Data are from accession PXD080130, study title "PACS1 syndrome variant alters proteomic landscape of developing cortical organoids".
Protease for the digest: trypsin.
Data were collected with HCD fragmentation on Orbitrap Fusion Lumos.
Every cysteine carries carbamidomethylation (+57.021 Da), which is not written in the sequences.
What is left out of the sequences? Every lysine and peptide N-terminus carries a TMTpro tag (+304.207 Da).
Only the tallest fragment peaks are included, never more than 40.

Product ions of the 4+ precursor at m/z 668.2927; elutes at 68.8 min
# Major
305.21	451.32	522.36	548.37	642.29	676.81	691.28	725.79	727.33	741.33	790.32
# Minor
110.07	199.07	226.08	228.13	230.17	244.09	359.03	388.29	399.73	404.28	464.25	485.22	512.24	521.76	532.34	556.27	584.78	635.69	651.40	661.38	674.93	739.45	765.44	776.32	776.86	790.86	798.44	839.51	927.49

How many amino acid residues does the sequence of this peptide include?
Residues: 17.

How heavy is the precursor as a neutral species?
Result 2669.142 Da; calc: (m/z − 1.00728) × 4.

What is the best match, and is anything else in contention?
* VQEHEDS(+79.97)GDS(+79.97)EVENEAK - 0.99

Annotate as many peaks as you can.
110.07 -> immonium H; 226.08 -> int(EN-H2O); 244.09 -> int(EN); 305.21 -> cleaved tag; 399.73 -> b4^2; 404.28 -> b1; 451.32 -> y1; 464.25 -> b5^2; 521.76 -> b6^2; 522.36 -> y2; 532.34 -> b2; 556.27 -> b7-H3PO4^2; 584.78 -> b8-H3PO4^2; 642.29 -> b9-H3PO4^2; 651.40 -> y3; 661.38 -> b3; 691.28 -> b9^2; 725.79 -> b10-H3PO4^2; 765.44 -> y4; 790.32 -> b11-H3PO4^2; 798.44 -> b4; 927.49 -> b5

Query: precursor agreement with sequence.
Expected m/z 668.2921; deviation +0.9 ppm.

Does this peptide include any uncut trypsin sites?
Zero.